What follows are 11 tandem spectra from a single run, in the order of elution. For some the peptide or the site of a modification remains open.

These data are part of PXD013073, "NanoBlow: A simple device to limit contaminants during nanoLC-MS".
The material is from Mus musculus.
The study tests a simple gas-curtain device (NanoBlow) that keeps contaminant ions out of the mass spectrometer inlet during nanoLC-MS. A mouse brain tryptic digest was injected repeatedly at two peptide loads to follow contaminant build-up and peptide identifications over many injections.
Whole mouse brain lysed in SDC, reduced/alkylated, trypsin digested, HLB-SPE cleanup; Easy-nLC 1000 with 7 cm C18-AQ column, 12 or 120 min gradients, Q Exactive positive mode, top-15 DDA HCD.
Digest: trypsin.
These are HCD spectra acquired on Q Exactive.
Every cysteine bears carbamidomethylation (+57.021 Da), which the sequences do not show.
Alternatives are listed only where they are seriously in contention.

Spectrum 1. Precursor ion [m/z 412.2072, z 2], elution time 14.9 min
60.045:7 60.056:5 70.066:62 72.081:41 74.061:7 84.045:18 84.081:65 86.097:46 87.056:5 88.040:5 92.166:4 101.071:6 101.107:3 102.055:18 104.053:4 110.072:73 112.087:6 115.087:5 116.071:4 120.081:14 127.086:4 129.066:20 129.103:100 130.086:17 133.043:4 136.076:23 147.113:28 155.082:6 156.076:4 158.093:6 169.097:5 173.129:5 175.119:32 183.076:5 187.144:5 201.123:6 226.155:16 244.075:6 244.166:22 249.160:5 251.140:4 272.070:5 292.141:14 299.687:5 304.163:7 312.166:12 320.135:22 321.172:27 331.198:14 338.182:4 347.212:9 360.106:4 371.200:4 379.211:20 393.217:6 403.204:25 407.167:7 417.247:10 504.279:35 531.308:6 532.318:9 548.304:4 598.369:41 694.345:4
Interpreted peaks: 175.119 is y1; 304.163 is y2; 417.247 is y3; 504.279 is y4; 158.093 is y1-NH3; 155.082 is b2-H2O; 60.045 is S immonium; 74.061 is T immonium; 84.045 is E-H2O immonium; 86.097 is L/I immonium; 102.055 is E immonium; 104.053 is M immonium; 112.087 is R-NH3 immonium
Sequence: ATM[Oxidation]SIER
Reliability: 75%
Alternative assignments: QFDTSPK as its M+1 isotope (prob. 5%)

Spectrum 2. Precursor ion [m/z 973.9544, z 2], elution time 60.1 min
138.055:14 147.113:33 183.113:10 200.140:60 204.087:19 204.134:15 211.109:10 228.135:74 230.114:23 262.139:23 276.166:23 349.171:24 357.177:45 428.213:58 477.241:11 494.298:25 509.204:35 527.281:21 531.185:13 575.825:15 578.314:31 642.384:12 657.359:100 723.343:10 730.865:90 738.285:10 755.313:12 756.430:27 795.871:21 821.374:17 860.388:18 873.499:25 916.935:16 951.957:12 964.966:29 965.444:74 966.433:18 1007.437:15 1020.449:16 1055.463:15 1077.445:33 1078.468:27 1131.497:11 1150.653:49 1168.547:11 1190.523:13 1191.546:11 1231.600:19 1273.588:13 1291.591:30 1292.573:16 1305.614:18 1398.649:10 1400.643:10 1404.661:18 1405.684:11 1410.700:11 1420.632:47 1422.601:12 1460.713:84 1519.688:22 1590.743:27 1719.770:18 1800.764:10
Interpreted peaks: 147.113 is y1; 262.139 is y2; 349.171 is y3; 509.204 is y4; 723.343 is y6; 1055.463 is y10; 1168.547 is y11; 1420.632 is y13; 1519.688 is y14; 1590.743 is y15; 795.871 is y15++; 1719.770 is y16; 860.388 is y16++; 916.935 is y17++; 228.135 is b2; 357.177 is b3; 428.213 is b4; 527.281 is b5; 1800.764 is b17; 211.109 is b2-NH3; 200.140 is a2; 965.444 is precursor-NH3++
Sequence: NLEAVETLGSTSTICSDK with a sodium ion in place of a proton (+21.982 Da) (unlocalised)
Reliability: 90%

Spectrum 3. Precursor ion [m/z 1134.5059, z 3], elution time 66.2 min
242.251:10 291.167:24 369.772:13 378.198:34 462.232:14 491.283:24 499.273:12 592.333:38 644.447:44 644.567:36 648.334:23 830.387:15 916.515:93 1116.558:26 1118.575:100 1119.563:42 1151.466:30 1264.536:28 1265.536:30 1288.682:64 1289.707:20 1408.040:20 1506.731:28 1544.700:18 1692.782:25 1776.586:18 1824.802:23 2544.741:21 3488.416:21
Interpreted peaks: 291.167 is y3; 378.198 is y4; 491.283 is y5; 592.333 is y6; 916.515 is y9; 1118.575 is y11; 1288.682 is y13; 1151.466 is b10; 1264.536 is b11; 1265.536 is b11 13C
Sequence: STSENKEEDMLSGTEADAGCGLSDPNLTLSSGK as its M+1 isotope
Reliability: 50%

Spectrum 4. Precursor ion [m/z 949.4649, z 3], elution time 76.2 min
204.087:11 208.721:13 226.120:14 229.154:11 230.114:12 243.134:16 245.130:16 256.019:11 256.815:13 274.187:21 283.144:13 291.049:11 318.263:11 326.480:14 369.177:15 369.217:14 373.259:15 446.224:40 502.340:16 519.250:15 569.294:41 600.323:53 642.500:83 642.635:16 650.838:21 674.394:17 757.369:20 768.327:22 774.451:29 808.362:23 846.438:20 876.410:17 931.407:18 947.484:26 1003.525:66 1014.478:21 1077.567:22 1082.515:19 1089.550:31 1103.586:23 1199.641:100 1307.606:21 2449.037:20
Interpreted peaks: 274.187 is y2; 373.259 is y3; 774.451 is y7; 1003.525 is y9; 1199.641 is y11; 600.323 is y11++; 650.838 is y12++; 757.369 is b8; 1014.478 is b11
Sequence: LAGEDSALGAELCEETPVNDNSSIVVR as its M+1 isotope
Reliability: 90%
Bond coverage: 8 of 26
Organism: Mus musculus

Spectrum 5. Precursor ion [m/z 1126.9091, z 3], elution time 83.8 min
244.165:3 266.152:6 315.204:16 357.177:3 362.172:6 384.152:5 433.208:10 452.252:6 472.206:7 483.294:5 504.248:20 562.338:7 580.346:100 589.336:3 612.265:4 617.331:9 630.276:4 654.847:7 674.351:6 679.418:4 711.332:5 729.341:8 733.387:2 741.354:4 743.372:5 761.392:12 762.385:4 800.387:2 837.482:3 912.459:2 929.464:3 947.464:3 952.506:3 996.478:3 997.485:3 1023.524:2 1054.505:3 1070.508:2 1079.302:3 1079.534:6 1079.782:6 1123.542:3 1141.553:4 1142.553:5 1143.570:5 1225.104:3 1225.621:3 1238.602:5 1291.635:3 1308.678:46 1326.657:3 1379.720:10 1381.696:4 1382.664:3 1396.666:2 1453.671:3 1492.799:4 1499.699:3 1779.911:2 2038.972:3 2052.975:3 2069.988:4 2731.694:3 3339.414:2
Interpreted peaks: 315.204 is y3; 483.294 is y5; 580.346 is y6; 679.418 is y7; 837.482 is y9; 952.506 is y10; 1308.678 is y14; 654.847 is y14++; 1379.720 is y15; 1492.799 is y16; 1779.911 is y19; 1225.104 is y27++; 362.172 is b3; 433.208 is b4; 504.248 is b5; 617.331 is b6; 674.351 is b7; 761.392 is b8; 929.464 is b10; 1326.657 is b15; 2069.988 is b23; 1291.635 is y14-NH3; 743.372 is b8-H2O; 1079.534 is b12-H2O; 2052.975 is b23-NH3; 589.336 is a6; 733.387 is a8; 266.152 is PAP internal; 357.177 is APST internal; 472.206 is PSTAD internal
Sequence: DVFAALGSPAPATGASGQASELAPSTADSAVPPAPAK as its M+1 isotope
Reliability: 45%
Alternative assignments: DVFAALGSPAPATGASGQ[Deamidated]ASELAPSTADSAVPPAPAK (prob. 40%)
Organism: Mus musculus

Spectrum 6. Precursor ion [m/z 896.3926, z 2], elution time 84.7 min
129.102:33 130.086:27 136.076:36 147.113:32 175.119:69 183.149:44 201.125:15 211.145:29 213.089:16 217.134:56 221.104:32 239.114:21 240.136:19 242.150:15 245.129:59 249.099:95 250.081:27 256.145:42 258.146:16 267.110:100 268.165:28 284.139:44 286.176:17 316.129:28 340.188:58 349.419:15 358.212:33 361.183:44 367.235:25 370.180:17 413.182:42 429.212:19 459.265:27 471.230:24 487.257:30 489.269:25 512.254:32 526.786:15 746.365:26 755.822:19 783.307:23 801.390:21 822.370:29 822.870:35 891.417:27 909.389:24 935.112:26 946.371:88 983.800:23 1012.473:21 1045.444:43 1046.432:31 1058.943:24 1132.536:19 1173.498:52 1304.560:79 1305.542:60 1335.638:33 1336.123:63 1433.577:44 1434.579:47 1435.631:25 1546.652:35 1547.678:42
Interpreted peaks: 175.119 is y1; 361.183 is y3; 783.307 is y6; 946.371 is y7; 1045.444 is y8; 1173.498 is y9; 1304.560 is y10; 1433.577 is y11; 1546.652 is y12; 822.370 is y13++; 245.129 is b2; 358.212 is b3; 487.257 is b4; 746.365 is b6; 217.134 is a2; 340.188 is PLE internal; 471.230 is PLEM internal; 136.076 is Y immonium; 822.870 is y13++ 13C; 1434.579 is y11 13C
Sequence: FPLEMQVYCFDADR as its M+1 isotope
Reliability: 90%
Bond coverage: 10 of 13
Organism: Mus musculus

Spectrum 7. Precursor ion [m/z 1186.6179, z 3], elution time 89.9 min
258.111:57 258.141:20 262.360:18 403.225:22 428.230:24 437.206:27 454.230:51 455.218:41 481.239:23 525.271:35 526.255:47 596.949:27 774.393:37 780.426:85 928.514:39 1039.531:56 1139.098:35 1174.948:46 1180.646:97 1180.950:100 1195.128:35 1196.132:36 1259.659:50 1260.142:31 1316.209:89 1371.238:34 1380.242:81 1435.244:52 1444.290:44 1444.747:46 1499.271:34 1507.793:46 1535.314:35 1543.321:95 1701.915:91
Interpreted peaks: 774.393 is y6; 1039.531 is y8; 1139.098 is y18++; 1259.659 is y20++; 1316.209 is y21++; 1380.242 is y22++; 1444.290 is y23++; 258.111 is b2; 258.141 is y2-NH3; 1371.238 is y22-H2O++; 1435.244 is y23-H2O++; 1499.271 is y24-H2O++; 1535.314 is y25-NH3++; 454.230 is b4-H2O; 455.218 is b4-NH3; 525.271 is b5-H2O; 526.255 is b5-NH3; 1180.646 is precursor-H2O+++; 1180.950 is precursor-NH3+++
Sequence: QETLAQQQLQLEQIQQLQQ[Deamidated]QLHQQLEEQK
Reliability: 15%
Alternative assignments: QETLAQQQLQLEQIQQ[Deamidated]LQQQLHQQLEEQK (prob. 15%); QETLAQQQLQLEQIQ[Deamidated]QLQQQLHQQLEEQK (prob. 15%); QETLAQQQLQLEQIQQLQ[Deamidated]QQLHQQLEEQK (prob. 15%)

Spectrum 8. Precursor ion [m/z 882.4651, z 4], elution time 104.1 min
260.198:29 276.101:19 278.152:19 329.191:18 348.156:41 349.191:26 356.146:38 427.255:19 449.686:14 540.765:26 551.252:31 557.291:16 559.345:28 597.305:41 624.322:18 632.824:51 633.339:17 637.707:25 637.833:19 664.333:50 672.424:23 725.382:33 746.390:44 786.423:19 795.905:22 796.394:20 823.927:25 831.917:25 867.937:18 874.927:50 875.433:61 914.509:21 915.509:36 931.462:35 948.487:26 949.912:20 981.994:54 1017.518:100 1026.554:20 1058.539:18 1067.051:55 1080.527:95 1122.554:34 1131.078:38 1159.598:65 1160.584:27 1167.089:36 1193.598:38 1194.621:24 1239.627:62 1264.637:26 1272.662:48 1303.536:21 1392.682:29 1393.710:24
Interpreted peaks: nothing assigned
Sequence: unidentified

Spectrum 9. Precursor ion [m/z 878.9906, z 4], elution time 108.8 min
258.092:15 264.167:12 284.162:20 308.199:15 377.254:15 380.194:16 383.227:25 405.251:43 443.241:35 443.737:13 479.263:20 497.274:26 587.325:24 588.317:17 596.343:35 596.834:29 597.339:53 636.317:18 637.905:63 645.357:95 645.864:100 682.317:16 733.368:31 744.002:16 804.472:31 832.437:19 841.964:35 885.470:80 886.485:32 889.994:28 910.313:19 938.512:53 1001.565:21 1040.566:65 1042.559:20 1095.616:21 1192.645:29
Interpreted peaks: 885.470 is y9; 443.241 is y9++; 1095.616 is y11; 1192.645 is y12; 596.834 is y12++; 645.357 is y13++; 889.994 is y18++; 938.512 is y19++; 497.274 is b5; 596.343 is b6; 588.317 is y12-NH3++; 380.194 is b4-H2O; 479.263 is b5-H2O; 258.092 is PC internal; 284.162 is PSV internal; 308.199 is PPL internal; 383.227 is PSVV internal; 405.251 is PPPL internal; 587.325 is PPPPPT internal; 636.317 is PPLPCA internal; 597.339 is y12++ 13C; 645.864 is y13++ 13C
Sequence: VNPSVVPPPLPCAPPLPPPPPTPPPLPPASALSDK as its M+2 isotope
Reliability: 60%

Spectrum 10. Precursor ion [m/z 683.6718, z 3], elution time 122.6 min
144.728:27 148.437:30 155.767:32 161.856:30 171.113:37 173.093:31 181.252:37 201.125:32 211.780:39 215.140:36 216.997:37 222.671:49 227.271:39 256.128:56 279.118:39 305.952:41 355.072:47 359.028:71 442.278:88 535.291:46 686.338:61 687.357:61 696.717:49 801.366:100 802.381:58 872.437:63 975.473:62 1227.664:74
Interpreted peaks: 686.338 is y12++; 801.366 is y14++; 201.125 is b2
Sequence: ISFVTEDFAAQEGHFPPR as its M+1 isotope
Reliability: 55%

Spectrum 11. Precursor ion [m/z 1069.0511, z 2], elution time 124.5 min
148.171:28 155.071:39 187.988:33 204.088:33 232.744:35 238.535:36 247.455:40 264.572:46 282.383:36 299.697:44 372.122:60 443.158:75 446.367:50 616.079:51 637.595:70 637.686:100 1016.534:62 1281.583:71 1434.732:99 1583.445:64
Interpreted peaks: 1016.534 is y7; 1434.732 is b11
Sequence: KEQENILQHWQERLER as its M+1 isotope
Reliability: 30%
Alternative assignments: KEQEN[Deamidated]ILQHWQERLER (prob. 15%); KEQ[Deamidated]ENILQHWQERLER (prob. 5%); KEQENILQ[Deamidated]HWQERLER (prob. 5%)